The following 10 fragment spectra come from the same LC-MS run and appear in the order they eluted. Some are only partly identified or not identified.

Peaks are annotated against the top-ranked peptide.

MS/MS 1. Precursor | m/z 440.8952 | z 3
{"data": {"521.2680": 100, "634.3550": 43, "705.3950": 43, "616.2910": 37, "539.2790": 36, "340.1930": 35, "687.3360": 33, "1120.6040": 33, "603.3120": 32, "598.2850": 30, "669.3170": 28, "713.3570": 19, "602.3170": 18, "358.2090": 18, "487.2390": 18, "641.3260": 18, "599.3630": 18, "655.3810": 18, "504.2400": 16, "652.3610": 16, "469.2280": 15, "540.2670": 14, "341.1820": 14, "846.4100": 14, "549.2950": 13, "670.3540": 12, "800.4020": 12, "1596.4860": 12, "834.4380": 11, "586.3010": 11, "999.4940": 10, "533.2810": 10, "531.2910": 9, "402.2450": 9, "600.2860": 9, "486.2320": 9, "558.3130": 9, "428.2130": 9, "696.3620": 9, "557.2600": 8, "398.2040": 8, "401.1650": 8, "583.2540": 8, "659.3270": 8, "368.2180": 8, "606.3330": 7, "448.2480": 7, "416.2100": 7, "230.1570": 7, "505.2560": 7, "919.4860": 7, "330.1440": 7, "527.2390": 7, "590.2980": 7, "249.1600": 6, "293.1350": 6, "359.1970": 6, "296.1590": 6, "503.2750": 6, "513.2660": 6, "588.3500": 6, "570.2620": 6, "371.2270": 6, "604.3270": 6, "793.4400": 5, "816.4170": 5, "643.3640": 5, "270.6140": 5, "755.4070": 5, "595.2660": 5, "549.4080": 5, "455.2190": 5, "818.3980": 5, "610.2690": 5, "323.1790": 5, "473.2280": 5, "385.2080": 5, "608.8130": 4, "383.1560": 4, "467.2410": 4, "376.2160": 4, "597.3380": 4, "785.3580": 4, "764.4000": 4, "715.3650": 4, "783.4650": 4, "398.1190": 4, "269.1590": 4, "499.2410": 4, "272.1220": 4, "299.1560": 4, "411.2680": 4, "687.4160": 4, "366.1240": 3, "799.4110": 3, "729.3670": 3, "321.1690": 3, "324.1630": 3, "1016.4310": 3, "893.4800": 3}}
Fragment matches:
- y(3), 358.2090
- y(4), 521.2680
- y(5), 634.3550
- y(6), 705.3950
- y(7), 834.4380
- b(4), 416.2100
- b(6), 616.2910
- b(7), 687.3360
- b(8), 800.4020
- y(3)-H2O, 340.1930
- y(3)-NH3, 341.1820
- y(4)-NH3, 504.2400
- y(7)-H2O, 816.4170
- y(11)-NH3²⁺, 608.8130
- b(3)-H2O, 269.1590
- b(4)-H2O, 398.2040
- b(6)-H2O, 598.2850
- b(7)-H2O, 669.3170
- b(9)-H2O²⁺, 473.2280
- int. AEA, 272.1220
- int. AEAL, 385.2080
- int. AEAE, 401.1650
Shortlist:
1. SKAEAEALYQT(-h2o)K	0.85

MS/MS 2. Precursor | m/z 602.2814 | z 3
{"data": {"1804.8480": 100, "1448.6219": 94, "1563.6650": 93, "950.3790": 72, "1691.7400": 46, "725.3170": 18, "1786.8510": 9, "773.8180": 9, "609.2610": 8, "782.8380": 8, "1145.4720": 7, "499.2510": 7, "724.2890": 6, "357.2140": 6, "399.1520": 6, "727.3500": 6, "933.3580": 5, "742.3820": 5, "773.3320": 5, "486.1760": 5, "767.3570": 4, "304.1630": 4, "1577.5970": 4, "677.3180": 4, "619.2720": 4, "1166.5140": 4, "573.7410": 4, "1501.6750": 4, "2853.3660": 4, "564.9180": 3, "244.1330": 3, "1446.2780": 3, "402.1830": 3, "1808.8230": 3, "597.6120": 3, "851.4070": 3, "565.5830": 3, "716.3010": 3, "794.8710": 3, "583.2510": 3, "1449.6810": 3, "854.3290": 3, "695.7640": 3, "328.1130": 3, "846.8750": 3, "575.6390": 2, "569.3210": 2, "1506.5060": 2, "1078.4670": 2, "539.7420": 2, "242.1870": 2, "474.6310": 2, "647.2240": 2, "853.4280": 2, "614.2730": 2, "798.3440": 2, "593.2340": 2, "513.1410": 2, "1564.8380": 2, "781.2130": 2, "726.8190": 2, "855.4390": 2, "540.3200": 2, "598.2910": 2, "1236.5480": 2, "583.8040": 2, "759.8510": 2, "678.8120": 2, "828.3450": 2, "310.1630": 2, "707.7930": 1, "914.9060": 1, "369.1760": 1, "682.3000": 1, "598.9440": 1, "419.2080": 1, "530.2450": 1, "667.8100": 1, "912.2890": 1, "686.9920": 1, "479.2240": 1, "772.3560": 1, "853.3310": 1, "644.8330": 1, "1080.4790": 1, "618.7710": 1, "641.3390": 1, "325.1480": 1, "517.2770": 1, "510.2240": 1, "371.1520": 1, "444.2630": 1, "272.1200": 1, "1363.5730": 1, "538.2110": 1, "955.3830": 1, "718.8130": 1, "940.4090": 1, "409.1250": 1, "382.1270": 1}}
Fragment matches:
- y(2), 304.1630
- y(4), 609.2610
- y(5), 724.2890
- y(6), 853.3310
- y(7), 950.3790
- y(8), 1078.4670
- y(8)²⁺, 539.7420
- y(9)²⁺, 583.2510
- y(10), 1236.5480
- y(10)²⁺, 618.7710
- y(12), 1448.6219
- y(13), 1563.6650
- y(14), 1691.7400
- b(2), 242.1870
- b(3), 357.2140
- b(7), 727.3500
- b(13), 1501.6750
- y(7)-NH3, 933.3580
- y(12)-NH3²⁺, 716.3010
- y(13)-H2O²⁺, 773.3320
- y(13)-NH3²⁺, 773.8180
- int. DPD, 328.1130
- int. PDAS, 371.1520
- int. DPDA, 399.1520
- int. PDASK, 499.2510
- int. PEDW(kyn)D, 647.2240
Shortlist:
1. IKDPDASKPEDW(kyn)DER	0.90

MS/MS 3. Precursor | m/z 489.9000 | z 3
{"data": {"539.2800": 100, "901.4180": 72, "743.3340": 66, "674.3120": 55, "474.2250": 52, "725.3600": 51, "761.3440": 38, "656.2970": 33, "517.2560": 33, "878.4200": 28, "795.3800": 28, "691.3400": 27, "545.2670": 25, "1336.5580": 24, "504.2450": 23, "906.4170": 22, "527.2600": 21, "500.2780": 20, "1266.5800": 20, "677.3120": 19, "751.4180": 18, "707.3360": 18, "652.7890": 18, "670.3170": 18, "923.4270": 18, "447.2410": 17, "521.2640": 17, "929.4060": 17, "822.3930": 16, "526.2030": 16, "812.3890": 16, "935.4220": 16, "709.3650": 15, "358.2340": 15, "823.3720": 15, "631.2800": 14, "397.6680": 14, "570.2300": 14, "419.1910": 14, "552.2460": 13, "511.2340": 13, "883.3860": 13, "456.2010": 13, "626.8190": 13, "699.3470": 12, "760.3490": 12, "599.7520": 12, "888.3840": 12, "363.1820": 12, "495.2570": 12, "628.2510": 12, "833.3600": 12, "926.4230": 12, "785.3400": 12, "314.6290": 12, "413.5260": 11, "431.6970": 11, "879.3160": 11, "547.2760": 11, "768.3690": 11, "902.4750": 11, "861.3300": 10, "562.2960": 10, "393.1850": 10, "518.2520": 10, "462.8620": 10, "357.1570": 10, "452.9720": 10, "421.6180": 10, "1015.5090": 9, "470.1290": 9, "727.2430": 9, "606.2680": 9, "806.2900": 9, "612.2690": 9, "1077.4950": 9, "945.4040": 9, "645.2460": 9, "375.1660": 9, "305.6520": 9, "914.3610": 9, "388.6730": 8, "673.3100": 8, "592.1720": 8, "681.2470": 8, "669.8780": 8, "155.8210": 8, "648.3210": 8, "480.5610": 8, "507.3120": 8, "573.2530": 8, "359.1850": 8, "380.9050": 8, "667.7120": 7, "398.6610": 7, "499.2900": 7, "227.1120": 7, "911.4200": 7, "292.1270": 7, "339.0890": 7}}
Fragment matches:
- y(4), 539.2800
- y(5), 725.3600
- y(5)²⁺, 363.1820
- y(6), 812.3890
- y(7), 923.4270
- b(4), 474.2250
- b(5), 545.2670
- b(6), 656.2970
- b(7), 743.3340
- b(8), 929.4060
- y(4)-H2O, 521.2640
- b(2)-NH3, 227.1120
- b(5)-H2O, 527.2600
- b(8)-H2O²⁺, 456.2010
- a(8), 901.4180
Shortlist:
1. SRTEAE(-h2o)SWYQTK	0.30
2. SRTEAES(-h2o)WYQTK	0.10
The site of the modification is ambiguous.

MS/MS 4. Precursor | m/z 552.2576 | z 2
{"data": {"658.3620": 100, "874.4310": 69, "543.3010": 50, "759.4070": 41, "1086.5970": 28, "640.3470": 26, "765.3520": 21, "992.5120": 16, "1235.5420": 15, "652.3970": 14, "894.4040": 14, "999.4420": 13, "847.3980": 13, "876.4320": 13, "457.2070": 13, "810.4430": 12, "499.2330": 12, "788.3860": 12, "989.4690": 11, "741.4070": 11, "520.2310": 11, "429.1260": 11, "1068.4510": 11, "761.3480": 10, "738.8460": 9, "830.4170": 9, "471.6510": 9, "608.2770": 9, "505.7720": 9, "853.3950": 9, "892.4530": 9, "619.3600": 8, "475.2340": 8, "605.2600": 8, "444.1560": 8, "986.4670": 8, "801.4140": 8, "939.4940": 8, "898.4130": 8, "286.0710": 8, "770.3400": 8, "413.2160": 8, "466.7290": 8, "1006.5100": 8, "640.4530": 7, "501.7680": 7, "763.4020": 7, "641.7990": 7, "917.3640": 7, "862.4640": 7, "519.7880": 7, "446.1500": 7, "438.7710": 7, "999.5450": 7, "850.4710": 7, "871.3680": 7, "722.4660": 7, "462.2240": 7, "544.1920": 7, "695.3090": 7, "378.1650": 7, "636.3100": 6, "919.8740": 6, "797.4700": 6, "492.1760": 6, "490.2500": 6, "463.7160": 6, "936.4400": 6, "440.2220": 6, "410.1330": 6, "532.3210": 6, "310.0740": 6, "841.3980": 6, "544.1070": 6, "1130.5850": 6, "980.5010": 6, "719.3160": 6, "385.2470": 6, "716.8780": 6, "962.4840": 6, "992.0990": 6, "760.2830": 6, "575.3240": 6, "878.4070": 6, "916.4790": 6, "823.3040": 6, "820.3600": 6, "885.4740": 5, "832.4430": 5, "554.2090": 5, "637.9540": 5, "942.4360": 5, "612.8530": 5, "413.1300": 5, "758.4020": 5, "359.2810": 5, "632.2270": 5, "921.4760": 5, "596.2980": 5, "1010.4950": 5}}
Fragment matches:
- y(5), 658.3620
- y(6), 759.4070
- y(7), 874.4310
- y(8), 989.4690
- b(4), 446.1500
- y(4)-H2O, 543.3010
- y(6)-H2O, 741.4070
- b(4)-NH3, 429.1260
- int. PW(ox)I, 413.2160
Shortlist:
1. NDDTPW(ox)IAR	0.60
2. NDDTP(ox)WIAR	0.05
The site of the modification is ambiguous.

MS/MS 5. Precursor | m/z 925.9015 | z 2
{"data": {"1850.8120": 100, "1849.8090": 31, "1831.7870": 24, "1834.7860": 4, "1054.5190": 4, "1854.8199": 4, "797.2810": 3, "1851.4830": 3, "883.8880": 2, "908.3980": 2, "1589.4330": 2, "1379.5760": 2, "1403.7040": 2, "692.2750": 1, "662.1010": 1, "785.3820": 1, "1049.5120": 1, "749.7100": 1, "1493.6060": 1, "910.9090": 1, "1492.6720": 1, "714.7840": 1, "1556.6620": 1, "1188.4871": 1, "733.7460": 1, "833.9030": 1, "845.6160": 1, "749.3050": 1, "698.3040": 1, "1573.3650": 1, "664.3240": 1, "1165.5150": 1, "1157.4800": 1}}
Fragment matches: nothing assigned
Shortlist: no reliable match

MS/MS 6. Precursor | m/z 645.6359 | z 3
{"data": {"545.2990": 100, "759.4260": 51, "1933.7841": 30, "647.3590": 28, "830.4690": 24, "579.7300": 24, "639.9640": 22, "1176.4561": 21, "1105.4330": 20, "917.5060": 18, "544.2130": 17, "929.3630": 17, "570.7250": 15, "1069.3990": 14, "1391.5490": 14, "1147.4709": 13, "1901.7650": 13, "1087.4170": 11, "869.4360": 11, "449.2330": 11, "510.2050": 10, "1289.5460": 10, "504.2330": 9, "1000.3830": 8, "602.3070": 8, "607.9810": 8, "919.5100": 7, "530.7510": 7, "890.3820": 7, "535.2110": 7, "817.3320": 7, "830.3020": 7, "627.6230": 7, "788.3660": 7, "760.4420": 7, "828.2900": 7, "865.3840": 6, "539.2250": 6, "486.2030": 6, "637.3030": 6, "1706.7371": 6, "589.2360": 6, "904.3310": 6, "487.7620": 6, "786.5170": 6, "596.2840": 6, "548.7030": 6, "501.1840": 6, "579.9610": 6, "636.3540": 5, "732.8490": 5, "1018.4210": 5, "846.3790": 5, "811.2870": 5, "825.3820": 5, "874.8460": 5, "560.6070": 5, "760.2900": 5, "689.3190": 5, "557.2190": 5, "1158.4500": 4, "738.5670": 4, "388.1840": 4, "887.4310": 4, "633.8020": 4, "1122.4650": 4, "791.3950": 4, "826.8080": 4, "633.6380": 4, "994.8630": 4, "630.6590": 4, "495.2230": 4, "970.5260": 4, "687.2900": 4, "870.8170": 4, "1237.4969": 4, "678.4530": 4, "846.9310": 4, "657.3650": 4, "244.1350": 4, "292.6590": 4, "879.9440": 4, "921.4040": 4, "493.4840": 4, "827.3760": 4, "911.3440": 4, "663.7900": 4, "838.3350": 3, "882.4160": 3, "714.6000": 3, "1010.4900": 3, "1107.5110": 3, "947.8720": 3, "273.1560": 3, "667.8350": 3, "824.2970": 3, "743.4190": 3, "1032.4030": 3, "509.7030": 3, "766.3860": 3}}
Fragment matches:
- y(5), 545.2990
- y(5)²⁺, 273.1560
- y(7), 759.4260
- y(8), 830.4690
- y(9), 917.5060
- b(10)²⁺, 509.7030
- b(11), 1105.4330
- b(12), 1176.4561
- b(13), 1289.5460
- y(10)-H2O, 970.5260
- y(17)-H3PO4²⁺, 846.9310
- b(8)-H2O, 828.2900
- b(9)-H2O, 929.3630
- b(10)-H2O, 1000.3830
- b(10)-NH3²⁺, 501.1840
- b(11)-H2O, 1087.4170
- b(11)-H3PO4²⁺, 504.2330
- b(11)-H2O²⁺, 544.2130
- b(12)-H2O, 1158.4500
- b(12)-H2O²⁺, 579.7300
- b(13)-H3PO4²⁺, 596.2840
- b(14)-NH3²⁺, 687.2900
- parent-NH3³⁺, 639.9640
Shortlist:
1. SGGSRS(ph)FSTASAITPSVSR	0.30
2. SGGS(ph)RSFSTASAITPSVSR	0.30
3. SGGSRSFS(ph)TASAITPSVSR	0.20
The site of the modification is ambiguous.

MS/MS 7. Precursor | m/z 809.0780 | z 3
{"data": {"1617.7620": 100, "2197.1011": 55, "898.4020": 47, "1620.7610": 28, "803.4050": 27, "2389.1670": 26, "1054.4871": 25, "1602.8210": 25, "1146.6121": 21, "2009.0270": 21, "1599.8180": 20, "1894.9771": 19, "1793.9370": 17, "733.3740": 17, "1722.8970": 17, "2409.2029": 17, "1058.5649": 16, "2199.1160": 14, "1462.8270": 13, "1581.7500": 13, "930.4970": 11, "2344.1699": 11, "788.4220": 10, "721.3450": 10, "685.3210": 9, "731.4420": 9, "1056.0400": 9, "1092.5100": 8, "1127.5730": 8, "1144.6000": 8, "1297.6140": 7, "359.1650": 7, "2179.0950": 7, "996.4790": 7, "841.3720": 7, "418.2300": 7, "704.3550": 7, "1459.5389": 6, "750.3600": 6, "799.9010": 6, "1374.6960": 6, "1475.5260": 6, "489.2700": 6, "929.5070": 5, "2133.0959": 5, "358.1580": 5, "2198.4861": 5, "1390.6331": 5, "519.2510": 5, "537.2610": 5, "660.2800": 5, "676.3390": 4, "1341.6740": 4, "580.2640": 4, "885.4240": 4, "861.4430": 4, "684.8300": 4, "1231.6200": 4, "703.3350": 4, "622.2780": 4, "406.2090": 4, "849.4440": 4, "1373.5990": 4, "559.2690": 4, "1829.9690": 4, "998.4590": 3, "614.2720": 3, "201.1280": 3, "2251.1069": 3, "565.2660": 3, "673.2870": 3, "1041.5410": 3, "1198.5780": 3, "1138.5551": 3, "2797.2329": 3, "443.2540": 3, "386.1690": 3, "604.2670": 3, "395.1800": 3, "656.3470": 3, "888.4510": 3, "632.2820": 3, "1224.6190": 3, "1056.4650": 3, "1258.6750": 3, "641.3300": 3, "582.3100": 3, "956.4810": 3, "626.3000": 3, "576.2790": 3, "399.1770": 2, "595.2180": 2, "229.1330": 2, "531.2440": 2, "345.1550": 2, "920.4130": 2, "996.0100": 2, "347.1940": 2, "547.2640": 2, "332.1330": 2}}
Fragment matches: nothing assigned
Shortlist: no confident match

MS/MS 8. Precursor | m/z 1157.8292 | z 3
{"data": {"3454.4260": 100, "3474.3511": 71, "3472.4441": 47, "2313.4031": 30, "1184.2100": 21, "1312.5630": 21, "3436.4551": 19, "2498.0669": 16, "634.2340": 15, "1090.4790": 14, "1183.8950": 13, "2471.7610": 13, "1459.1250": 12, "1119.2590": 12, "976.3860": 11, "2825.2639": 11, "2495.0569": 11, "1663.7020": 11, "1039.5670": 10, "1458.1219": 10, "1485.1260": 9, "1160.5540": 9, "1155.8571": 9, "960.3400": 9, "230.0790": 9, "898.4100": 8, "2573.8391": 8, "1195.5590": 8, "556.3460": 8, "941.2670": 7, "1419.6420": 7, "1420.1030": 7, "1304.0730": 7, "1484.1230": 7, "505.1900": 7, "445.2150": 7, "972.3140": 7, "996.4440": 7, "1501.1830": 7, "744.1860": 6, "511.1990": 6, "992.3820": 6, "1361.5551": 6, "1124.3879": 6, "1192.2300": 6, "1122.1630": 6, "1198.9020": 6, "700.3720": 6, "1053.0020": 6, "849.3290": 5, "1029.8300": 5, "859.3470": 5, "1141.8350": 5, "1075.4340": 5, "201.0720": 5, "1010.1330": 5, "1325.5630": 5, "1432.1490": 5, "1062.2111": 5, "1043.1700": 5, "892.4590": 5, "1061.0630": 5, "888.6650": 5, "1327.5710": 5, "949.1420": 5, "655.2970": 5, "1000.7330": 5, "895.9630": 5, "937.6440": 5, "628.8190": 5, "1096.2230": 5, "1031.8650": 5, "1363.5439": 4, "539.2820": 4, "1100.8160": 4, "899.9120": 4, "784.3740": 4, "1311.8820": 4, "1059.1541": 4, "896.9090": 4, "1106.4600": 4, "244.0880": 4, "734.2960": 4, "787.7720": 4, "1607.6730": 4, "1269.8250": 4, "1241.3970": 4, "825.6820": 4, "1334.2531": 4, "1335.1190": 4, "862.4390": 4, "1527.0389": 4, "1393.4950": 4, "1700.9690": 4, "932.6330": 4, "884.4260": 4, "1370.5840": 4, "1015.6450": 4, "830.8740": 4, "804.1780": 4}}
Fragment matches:
- y(4), 505.1900
- y(5), 634.2340
- y(8), 976.3860
- b(2), 230.0790
- b(11), 1325.5630
- b(23)²⁺, 1312.5630
- b(25)²⁺, 1419.6420
- b(26)²⁺, 1484.1230
- y(2)-NH3, 244.0880
- b(5)-H2O, 539.2820
- b(23)-NH3²⁺, 1304.0730
- b(24)-NH3²⁺, 1361.5551
Shortlist:
1. DNLTLW(kyn)TSDM(ox)QGDGEEQNKEALQDVEDENQ	0.35

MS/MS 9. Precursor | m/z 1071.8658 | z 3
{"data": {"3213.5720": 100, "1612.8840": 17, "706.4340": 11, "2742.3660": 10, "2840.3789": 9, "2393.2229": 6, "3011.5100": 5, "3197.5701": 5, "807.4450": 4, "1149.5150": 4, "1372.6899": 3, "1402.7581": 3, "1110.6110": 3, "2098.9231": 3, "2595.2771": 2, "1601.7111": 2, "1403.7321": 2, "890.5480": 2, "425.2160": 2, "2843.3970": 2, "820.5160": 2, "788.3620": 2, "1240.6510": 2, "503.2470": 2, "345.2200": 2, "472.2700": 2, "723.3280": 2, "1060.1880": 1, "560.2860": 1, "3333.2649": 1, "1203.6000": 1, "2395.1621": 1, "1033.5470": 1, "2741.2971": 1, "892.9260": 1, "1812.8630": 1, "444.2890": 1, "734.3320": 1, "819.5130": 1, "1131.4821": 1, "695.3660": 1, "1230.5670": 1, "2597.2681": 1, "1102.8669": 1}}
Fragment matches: nothing assigned
Shortlist: no reliable match

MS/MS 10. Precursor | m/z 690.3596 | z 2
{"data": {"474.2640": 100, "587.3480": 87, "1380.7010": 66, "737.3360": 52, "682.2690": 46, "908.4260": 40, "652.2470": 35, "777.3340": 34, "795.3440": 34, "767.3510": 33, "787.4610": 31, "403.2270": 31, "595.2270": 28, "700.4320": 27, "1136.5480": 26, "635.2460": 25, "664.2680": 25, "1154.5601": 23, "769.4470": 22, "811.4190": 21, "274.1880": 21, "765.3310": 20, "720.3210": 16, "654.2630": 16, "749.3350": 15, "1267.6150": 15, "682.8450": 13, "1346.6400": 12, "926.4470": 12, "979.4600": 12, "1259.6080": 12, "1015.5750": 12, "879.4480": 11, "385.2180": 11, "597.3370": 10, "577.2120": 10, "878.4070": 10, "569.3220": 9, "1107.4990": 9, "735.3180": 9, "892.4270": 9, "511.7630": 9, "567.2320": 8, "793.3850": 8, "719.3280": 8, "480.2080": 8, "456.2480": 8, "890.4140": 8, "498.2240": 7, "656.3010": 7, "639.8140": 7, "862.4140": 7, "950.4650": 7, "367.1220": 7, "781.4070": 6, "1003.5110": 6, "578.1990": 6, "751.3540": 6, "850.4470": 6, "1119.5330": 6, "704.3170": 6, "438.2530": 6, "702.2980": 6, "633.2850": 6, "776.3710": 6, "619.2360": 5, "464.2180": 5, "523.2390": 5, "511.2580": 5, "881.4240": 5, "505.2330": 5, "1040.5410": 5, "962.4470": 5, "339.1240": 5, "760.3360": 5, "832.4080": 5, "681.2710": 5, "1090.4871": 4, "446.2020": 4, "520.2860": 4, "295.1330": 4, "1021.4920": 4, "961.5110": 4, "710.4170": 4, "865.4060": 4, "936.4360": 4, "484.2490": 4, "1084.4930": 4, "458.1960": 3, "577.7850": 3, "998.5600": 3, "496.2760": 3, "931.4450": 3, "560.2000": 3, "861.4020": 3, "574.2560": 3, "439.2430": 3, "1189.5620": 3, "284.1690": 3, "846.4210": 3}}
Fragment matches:
- y(2), 274.1880
- y(3), 403.2270
- y(4), 474.2640
- y(5), 587.3480
- y(6), 700.4320
- y(7), 787.4610
- y(9), 1015.5750
- y(3)-H2O, 385.2180
- y(4)-H2O, 456.2480
- y(7)-H2O, 769.4470
- y(9)-NH3, 998.5600
Shortlist:
1. NLDLDSIIAEVR + a sodium ion in place of a proton (+21.982 Da) (site open)	0.90

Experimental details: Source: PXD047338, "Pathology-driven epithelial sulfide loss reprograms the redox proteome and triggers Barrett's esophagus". Sample origin: Homo sapiens. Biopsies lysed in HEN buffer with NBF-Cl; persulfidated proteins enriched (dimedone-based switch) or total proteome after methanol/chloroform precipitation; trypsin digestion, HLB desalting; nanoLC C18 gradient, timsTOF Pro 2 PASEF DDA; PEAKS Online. Conditions of this sample: material: esophageal biopsy. Protease for the digest: trypsin. Measured on timsTOF Pro 2.